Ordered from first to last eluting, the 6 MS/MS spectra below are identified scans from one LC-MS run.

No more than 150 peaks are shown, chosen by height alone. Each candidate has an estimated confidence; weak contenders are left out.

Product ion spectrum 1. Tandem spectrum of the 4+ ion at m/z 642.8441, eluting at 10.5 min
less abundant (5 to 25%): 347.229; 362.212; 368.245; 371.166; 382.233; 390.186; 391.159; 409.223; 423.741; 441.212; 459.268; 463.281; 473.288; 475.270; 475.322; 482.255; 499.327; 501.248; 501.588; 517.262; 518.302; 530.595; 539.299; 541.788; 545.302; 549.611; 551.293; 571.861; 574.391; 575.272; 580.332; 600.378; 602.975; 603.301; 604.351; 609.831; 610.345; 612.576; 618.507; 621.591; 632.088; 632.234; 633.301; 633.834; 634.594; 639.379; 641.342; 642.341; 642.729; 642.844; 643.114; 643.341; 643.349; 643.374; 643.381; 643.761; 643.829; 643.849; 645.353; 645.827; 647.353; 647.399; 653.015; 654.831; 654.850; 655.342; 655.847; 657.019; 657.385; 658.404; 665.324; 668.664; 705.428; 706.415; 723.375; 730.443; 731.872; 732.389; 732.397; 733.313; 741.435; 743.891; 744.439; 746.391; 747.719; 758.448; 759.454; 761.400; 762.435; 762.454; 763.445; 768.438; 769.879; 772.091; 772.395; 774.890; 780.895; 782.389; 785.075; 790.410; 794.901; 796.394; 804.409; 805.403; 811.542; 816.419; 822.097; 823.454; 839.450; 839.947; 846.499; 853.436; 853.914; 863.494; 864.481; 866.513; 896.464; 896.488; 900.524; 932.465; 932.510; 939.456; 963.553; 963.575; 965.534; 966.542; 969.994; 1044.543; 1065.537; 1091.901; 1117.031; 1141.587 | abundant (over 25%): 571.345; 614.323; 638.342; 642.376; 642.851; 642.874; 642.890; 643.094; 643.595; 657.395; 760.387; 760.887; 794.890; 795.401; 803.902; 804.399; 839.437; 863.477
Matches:
1. LSRQEPNRTPEPGGSVTGTEKKLS 90%
Matched peaks:
803.902,b15++
863.477,y8
760.387,b14++
794.890,b15-H2O++
760.887,b14++ isotope
638.342,p-H2O++++
614.323,b5
804.399,b15++ isotope
853.436,b16++
762.435,y7
864.481,y8 isotope
804.409,b15++ isotope
541.788,b9++
602.975,b17+++
731.872,b13++
654.831,b11++
642.844,p++++
763.445,y7 isotope
475.322,y4
545.302,y11-NH3++
743.891,y15++
705.428,y6
499.327,int(EKKL)
645.827,b11-H2O++
932.465,b18++
744.439,y7-H2O
482.255,b8-H2O++
1065.537,b9-NH3
347.229,y3

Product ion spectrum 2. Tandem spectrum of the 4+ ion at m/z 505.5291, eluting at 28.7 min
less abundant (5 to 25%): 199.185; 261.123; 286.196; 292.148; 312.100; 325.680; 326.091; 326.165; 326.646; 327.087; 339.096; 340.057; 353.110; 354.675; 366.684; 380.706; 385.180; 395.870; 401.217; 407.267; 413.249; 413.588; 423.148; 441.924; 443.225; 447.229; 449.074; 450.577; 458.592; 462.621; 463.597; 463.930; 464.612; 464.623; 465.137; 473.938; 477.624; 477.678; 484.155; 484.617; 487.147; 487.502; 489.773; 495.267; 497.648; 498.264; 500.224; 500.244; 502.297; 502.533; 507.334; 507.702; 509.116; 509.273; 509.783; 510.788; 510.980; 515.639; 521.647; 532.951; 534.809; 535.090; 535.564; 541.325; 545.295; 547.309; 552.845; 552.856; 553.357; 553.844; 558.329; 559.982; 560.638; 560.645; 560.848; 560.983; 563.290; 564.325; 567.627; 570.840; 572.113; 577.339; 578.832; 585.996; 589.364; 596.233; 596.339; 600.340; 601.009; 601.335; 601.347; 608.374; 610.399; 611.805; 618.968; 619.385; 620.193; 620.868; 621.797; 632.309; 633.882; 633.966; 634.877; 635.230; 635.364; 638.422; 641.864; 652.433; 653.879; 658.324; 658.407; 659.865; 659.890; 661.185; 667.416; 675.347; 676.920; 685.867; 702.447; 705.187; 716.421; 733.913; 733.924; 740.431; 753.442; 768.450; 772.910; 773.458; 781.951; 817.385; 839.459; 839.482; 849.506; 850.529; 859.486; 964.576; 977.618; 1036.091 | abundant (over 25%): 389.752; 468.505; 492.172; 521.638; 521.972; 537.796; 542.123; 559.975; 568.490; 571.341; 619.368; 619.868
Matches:
1. NNLDPDLPYKFLKAKKD 90%
Matched peaks:
619.368,y10++
521.972,y13+++ isotope
521.638,y13+++
619.868,y10++ isotope
559.975,y14+++
589.364,y5
977.618,y8
413.249,y10+++
781.951,y13++
570.840,y9++
839.459,y14++
702.447,y6
849.506,y7

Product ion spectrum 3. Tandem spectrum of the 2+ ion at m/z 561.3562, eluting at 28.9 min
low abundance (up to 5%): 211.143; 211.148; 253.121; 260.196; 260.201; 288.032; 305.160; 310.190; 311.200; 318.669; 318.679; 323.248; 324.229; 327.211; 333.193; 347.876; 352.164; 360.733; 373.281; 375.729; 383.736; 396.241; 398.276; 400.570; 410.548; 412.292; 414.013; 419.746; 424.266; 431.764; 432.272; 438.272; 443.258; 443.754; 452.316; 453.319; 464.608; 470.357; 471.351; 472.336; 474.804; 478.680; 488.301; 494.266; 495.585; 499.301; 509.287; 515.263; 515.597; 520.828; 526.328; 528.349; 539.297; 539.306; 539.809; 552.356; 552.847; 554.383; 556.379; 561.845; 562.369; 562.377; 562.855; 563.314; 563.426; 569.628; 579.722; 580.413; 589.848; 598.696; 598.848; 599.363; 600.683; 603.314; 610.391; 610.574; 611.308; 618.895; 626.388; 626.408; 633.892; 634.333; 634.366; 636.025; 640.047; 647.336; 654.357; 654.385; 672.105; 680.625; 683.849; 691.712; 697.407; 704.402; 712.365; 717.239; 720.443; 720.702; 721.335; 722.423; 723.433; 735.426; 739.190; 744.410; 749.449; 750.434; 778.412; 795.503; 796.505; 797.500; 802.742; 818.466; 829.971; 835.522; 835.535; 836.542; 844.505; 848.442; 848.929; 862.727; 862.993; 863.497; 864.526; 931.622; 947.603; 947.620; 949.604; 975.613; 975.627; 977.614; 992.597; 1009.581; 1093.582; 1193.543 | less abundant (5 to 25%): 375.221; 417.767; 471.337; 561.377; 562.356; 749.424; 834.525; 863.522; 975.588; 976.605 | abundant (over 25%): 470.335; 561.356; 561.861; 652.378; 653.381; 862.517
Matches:
1. LGRLPDPLLK 99%
Matched peaks:
652.378,b6
561.356,p++
561.861,p++ isotope
470.335,y4
653.381,b6 isotope
862.517,b8
834.525,a8
471.337,y4 isotope
375.221,b7++
749.424,b7
975.588,b9
634.366,b6-H2O
947.603,a9
654.385,b6 2nd isotope
260.196,y2
373.281,y3
835.535,a8 isotope
836.542,a8 2nd isotope
488.301,b9++
552.847,p-NH3++
431.764,b8++
310.190,b3-NH3
324.229,int(PLL)
835.522,a8 isotope
795.503,y7
333.193,y6-NH3++
552.356,p-H2O++
424.266,int(GRLP)
844.505,b8-H2O
211.143,int(LP)
750.434,b7 isotope
327.211,b3
796.505,y7 isotope
472.336,y4 2nd isotope

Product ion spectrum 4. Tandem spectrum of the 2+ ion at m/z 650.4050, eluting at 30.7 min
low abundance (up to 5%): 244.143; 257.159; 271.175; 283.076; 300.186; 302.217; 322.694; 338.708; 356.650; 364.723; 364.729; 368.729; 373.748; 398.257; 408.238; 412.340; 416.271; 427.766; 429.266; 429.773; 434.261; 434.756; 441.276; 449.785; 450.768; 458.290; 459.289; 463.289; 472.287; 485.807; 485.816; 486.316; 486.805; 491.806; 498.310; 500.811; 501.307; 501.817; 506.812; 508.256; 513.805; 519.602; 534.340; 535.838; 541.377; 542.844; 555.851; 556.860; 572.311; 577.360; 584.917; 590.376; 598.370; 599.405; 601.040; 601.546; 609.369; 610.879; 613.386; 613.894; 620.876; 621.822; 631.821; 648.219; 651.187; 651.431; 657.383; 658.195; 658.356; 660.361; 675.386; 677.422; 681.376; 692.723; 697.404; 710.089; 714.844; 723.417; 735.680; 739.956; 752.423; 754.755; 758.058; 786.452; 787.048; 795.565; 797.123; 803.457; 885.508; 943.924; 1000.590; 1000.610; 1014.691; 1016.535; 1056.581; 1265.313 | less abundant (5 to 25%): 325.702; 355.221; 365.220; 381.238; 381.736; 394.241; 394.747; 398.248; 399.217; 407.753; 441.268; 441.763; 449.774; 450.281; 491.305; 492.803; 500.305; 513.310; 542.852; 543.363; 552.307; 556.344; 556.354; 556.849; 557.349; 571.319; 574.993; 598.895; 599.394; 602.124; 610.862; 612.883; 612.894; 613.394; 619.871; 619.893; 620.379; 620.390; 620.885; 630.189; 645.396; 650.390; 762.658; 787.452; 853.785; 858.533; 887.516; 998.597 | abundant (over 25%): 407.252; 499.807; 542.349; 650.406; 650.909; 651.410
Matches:
1. SRVEVSKVLILG 90%
Matched peaks:
650.406,p++
650.909,p++ isotope
651.410,p++ 2nd isotope
499.807,b9++
556.344,b10++
500.305,b9++ isotope
556.849,b10++ isotope
571.319,b5
612.883,b11++
998.597,b9
557.349,b10++ 2nd isotope
658.356,b6
885.508,b8
786.452,b7
434.756,b8-NH3++
613.386,b11++ isotope
500.811,b9++ 2nd isotope
434.261,b8-H2O++
244.143,b2
598.370,y11-NH3++

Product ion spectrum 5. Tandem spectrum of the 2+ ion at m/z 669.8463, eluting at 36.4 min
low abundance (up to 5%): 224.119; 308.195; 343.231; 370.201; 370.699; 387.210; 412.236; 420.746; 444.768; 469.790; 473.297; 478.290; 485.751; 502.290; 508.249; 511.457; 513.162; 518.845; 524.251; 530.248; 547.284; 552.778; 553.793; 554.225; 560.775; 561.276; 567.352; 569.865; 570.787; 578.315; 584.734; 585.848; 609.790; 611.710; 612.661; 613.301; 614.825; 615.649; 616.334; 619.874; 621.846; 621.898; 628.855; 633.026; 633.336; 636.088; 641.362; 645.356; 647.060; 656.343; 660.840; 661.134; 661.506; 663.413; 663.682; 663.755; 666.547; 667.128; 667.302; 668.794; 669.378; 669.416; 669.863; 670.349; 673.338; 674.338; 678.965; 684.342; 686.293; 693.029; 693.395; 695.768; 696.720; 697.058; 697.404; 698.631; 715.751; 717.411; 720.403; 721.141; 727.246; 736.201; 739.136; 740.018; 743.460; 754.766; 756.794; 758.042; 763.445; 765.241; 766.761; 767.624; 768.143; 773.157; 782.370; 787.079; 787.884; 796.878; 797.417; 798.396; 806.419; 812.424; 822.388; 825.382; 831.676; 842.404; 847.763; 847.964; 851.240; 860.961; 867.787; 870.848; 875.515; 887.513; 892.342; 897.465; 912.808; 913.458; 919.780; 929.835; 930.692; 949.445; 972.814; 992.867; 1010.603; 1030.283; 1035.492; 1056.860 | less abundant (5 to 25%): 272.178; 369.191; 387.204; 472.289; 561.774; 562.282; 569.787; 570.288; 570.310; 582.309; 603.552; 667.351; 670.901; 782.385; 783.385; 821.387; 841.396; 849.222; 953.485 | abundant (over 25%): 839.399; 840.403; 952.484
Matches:
1. LSWIGDGNNILH 99%
Matched peaks:
839.399,y8
840.403,y8 isotope
952.484,y9
369.191,b3-H2O
667.351,y6
569.787,y10++
953.485,y9 isotope
570.288,y10++ isotope
782.385,y7
783.385,y7 isotope
387.204,b3
821.387,y8-H2O
822.388,y8-H2O isotope
660.840,p-H2O++
570.787,y10++ 2nd isotope
561.276,y10-NH3++
560.775,y10-H2O++
825.382,b8-H2O
613.301,y11++

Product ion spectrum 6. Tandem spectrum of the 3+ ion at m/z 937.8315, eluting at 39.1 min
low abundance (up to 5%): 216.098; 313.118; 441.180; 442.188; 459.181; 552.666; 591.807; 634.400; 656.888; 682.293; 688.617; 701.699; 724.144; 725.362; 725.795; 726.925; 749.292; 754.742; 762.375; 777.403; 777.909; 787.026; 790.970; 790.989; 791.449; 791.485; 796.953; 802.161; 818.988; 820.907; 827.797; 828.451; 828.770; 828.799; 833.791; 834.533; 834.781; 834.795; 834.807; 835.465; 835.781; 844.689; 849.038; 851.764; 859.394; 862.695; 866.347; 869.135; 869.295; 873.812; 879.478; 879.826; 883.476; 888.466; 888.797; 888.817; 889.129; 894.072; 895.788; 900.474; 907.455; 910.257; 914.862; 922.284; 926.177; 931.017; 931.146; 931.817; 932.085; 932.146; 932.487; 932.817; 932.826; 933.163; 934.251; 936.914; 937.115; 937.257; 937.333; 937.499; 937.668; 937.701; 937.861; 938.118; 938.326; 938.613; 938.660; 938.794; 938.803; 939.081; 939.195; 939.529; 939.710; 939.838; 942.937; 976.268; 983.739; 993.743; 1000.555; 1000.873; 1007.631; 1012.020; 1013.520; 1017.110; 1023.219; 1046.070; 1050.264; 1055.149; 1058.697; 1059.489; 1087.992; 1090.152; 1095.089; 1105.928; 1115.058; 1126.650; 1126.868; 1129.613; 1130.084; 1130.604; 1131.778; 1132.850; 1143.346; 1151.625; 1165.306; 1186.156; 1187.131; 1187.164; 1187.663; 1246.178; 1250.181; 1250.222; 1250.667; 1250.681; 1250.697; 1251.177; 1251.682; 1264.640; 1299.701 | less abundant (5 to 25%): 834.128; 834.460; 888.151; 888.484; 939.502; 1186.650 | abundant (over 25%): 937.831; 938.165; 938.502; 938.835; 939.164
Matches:
1. SQVQLKGRDLLTLKNFTGEEIQYM 90%
Matched peaks:
938.165,p+++ isotope
938.502,p+++ 2nd isotope
937.831,p+++
1186.650,b21++ isotope
1250.181,b22++
1186.156,b21++
1251.177,b22++ 2nd isotope
1250.681,b22++ isotope
932.146,p-NH3+++
932.487,p-NH3+++ isotope
441.180,y3
1251.682,b22++ 3rd isotope
932.826,p-NH3+++ 2nd isotope
1129.613,b20++
900.474,y15++
931.817,p-H2O+++
313.118,y2
790.970,b14++
932.817,p-NH3+++ 2nd isotope
1000.555,b18++
933.163,p-NH3+++ 3rd isotope
216.098,b2
726.925,b13++

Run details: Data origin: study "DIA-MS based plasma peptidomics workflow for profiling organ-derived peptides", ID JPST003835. Source species: Mus musculus. The study builds a DIA-MS peptidomics workflow for mouse plasma, using organ-derived peptides to make empirical spectral libraries. Peptide extracts from plasma and eleven organs were acquired by DDA and DIA, used to build libraries, and then applied to plasma DIA data. Sample conditions: material: liver; extract: endogenous peptide extract. There was no protease digestion in this experiment. For these measurements the instrument was timsTOF HT.